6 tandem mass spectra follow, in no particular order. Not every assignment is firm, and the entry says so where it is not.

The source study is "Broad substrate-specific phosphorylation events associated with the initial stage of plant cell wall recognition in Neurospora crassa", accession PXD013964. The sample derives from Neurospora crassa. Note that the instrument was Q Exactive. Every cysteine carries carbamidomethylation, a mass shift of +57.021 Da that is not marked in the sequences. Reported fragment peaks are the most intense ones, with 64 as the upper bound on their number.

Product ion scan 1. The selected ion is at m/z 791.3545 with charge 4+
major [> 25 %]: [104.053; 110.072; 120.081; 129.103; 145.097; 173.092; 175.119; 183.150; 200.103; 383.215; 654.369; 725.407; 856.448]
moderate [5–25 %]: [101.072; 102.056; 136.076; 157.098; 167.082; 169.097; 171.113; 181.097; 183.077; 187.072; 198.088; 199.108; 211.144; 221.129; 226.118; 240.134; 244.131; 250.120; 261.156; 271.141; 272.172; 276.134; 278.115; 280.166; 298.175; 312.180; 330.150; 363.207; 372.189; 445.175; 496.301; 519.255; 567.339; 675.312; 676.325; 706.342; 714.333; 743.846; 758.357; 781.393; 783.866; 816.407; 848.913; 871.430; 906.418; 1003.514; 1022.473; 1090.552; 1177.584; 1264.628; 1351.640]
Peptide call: unknown

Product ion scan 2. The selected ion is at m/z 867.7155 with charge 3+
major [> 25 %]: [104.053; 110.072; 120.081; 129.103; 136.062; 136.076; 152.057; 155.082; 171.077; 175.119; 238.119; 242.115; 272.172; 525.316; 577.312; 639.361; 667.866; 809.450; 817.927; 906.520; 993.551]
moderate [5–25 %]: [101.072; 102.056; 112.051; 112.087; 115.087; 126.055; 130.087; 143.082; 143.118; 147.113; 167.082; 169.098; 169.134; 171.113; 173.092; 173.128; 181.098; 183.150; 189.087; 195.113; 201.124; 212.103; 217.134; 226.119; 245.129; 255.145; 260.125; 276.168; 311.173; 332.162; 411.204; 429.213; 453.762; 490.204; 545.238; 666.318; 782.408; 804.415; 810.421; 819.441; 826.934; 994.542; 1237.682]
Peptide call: no peptide assigned

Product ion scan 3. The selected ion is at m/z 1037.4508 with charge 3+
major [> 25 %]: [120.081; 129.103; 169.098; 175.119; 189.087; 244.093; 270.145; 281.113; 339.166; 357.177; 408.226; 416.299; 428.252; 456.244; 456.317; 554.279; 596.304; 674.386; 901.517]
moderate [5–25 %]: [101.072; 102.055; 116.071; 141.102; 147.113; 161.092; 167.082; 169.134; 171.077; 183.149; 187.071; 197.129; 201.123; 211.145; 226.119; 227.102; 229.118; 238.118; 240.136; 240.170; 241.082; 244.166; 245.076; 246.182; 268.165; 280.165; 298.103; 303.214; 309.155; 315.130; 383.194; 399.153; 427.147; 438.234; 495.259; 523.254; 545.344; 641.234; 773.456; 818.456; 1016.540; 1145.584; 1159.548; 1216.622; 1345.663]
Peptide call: no confident match

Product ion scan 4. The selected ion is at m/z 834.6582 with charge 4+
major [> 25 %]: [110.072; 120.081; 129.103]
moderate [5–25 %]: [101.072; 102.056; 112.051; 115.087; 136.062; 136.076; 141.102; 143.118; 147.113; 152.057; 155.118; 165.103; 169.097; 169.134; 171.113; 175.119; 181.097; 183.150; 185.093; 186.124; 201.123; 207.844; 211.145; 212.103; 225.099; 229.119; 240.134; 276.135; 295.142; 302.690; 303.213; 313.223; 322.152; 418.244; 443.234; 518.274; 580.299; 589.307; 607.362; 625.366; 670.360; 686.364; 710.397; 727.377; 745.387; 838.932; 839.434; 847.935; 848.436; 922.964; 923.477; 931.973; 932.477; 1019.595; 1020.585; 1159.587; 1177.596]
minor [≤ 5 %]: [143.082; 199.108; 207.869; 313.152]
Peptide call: unassigned

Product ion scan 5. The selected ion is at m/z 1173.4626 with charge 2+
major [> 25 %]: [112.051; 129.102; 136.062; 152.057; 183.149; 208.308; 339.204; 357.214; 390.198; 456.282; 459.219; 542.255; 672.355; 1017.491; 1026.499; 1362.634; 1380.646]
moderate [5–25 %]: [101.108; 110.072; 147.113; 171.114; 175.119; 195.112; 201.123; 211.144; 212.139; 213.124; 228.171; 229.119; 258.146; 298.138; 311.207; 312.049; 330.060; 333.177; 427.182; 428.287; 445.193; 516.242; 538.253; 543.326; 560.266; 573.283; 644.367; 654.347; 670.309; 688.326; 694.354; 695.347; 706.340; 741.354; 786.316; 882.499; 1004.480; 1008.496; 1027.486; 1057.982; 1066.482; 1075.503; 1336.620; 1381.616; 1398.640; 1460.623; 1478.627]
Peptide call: KVEVSEPLS[+79.9663]GSES[+79.9663]AGATS[+79.9663]GGEK
Est. probability: 0.45
Also possible: KVEVSEPLSGS[+79.9663]ES[+79.9663]AGATS[+79.9663]GGEK (confidence 0.35); KVEVSEPLS[+79.9663]GS[+79.9663]ESAGATS[+79.9663]GGEK (confidence 0.20)
The doubt is over which residue is modified.
Matched peaks under the best match:
147.113 → y1
333.177 → y3
390.198 → y4
228.171 → b2
357.214 → b3
456.282 → b4
672.355 → b6
882.499 → b8
129.102 → y1-18
258.146 → y2-18
459.219 → y5-98
560.266 → y6-98
688.326 → y8-98
211.144 → b2-17
339.204 → b3-18
654.347 → b6-18
101.108 → a1
428.287 → a4
644.367 → a6
445.193 → internal-EVSE

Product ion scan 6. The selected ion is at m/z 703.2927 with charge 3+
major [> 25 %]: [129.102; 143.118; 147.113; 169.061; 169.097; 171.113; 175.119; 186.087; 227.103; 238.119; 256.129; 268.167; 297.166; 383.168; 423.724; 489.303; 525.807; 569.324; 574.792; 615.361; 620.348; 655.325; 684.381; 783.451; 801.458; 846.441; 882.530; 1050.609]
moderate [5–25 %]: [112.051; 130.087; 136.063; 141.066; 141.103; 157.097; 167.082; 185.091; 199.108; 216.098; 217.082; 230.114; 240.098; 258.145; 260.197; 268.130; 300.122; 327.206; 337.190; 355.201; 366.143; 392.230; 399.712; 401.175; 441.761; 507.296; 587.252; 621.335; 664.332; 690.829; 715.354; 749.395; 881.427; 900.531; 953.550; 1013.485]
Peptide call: ANNTIT[+79.9663]PSS[+79.9663]SEPEMTQIK
Est. probability: 0.25
Also possible: ANNTIT[+79.9663]PS[+79.9663]SSEPEMTQIK (confidence 0.25); ANNTIT[+79.9663]PSSS[+79.9663]EPEMTQIK (confidence 0.15); ANNTITPS[+79.9663]S[+79.9663]SEPEMTQIK (confidence 0.10); other (confidence 0.25)
The doubt is over which residue is modified.
Matched peaks under the best match:
147.113 → y1
260.197 → y2
489.303 → y4
620.348 → y5
749.395 → y6
846.441 → y7
423.724 → y7(2+)
186.087 → b2
401.175 → b4
129.102 → y1-18
130.087 → y1-17
169.061 → b2-17
383.168 → b4-18
587.252 → internal-PEMTQ